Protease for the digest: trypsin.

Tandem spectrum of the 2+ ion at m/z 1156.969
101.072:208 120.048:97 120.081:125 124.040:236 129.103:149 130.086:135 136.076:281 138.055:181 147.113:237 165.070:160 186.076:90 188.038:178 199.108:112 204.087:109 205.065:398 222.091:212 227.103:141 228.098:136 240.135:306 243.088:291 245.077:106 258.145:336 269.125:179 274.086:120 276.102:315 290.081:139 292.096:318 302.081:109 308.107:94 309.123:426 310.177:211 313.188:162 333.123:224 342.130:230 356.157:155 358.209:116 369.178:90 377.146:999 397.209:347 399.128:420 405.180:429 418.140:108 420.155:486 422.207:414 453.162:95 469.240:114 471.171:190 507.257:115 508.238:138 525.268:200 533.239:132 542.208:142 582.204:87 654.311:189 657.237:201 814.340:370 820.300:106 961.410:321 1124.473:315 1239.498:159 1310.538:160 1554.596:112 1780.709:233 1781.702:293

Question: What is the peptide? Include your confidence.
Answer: ISGM(ox)QPEDEADYFC(cam)Q(deam)QSYK (0.99)

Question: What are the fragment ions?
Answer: 420.155 is internal SGM(ox)Q; 405.180 is b4; 814.340 is y6; 397.209 is y3; 258.145 is b3; 961.410 is y7; 292.096 is internal SGM(ox); 1124.473 is y8; 240.135 is b3-H2O; 1781.702 is y14 M+1; 136.076 is immonium Y; 147.113 is y1; 1780.709 is y14; 342.130 is internal PED; 333.123 is internal GM(ox)Q; 310.177 is y2; 101.072 is immonium Q; 657.237 is internal PEDEAD; 525.268 is y4; 471.171 is internal YFC(cam); 654.311 is y5; 1310.538 is y10; 1239.498 is y9; 129.103 is y1-H2O; 542.208 is internal PEDEA; 508.238 is y4-NH3; 130.086 is y1-NH3; 533.239 is b5; 120.081 is immonium F; 274.086 is internal SGM(ox)-H2O; 507.257 is y4-H2O; 469.240 is b5-CH4SO; 1554.596 is y12; 418.140 is internal C(cam)Q(deam)Q

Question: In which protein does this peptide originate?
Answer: Ig-like domain-containing protein (A0ABK0LQ52), residues 75 to 93.

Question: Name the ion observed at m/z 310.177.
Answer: The ion y2 gives the peak at m/z 310.177; it corresponds to the last 2 residues (YK), charge 1+.

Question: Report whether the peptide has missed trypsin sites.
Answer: The peptide contains none.